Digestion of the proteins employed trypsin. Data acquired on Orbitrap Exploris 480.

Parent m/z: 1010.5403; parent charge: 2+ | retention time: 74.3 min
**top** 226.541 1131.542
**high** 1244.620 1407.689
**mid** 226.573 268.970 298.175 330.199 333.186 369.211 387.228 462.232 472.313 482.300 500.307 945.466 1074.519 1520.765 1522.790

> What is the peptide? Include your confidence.
#1 LATTLIYLGENQAAVESAR	0.99

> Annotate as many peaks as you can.
1131.54 y11
1407.69 y13
1244.62 y12
1520.77 y14
369.21 b4-H2O
462.23 y4
482.30 b5-H2O
387.23 b4
945.47 y9
500.31 b5
333.19 y3
1074.52 y10
472.31 a5

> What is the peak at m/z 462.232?
The peak at m/z 462.232 is y4: the last 4 residues (ESAR), charge 1+.

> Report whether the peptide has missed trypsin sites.
Missed cleavages: none.